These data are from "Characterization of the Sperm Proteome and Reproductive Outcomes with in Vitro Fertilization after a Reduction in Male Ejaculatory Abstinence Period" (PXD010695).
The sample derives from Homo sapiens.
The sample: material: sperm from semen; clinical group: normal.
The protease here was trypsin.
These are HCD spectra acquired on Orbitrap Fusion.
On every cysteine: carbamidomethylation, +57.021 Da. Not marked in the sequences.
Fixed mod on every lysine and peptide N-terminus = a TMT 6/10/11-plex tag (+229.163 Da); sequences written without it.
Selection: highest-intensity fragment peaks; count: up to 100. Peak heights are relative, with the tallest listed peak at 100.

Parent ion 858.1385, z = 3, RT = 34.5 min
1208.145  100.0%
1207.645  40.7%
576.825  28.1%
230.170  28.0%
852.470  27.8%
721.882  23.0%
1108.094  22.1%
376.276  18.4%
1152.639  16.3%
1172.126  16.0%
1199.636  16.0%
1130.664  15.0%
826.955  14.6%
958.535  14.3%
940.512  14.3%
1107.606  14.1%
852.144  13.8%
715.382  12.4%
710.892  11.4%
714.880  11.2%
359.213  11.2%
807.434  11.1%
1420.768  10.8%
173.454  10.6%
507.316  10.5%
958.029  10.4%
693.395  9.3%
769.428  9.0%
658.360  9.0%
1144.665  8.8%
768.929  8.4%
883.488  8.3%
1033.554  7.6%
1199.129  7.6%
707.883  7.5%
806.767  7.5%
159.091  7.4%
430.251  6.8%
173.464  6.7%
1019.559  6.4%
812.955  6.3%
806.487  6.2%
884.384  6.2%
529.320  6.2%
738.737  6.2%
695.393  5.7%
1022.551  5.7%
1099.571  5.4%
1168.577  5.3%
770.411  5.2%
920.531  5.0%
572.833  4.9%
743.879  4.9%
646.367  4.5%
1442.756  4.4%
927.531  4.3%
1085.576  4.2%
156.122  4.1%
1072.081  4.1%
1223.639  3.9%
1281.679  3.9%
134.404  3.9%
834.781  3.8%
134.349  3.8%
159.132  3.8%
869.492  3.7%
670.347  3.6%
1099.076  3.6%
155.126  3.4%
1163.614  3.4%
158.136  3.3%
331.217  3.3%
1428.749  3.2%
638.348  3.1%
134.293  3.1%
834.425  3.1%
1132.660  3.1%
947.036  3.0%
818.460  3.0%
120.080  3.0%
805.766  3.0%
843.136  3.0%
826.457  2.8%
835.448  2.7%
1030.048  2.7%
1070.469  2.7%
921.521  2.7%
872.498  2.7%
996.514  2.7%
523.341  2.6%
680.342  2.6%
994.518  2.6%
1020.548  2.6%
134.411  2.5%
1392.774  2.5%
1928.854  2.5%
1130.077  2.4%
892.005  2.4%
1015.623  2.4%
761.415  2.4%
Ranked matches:
#1 EAVEKEFEPLLNWMK and a sodium ion in place of a proton (+21.982 Da), position not fixed by the fragments, probable, 90%
Fragment matches:
376.276 → y1
507.316 → y2
693.395 → y3
807.434 → y4
920.531 → y5
1130.664 → y7
1281.679 → y8
1428.749 → y9
714.880 → y9++
958.029 → y11++
1022.551 → y12++
1072.081 → y13++
1107.606 → y14++
738.737 → y14+++
359.213 → b1
430.251 → b2
529.320 → b3
658.360 → b4
1015.623 → b5
1144.665 → b6
572.833 → b6++
646.367 → b7++
1442.756 → b8
721.882 → b8++
770.411 → b9++
826.955 → b10++
883.488 → b11++
940.512 → b12++
1033.554 → b13++
1099.076 → b14++
331.217 → a1
852.144 → parent-H2O+++
852.470 → parent-NH3+++
120.080 → immonium F
159.091 → immonium W
230.170 → tag ion
715.382 → y9++ isotope
958.535 → y11++ isotope
1099.571 → b14++ isotope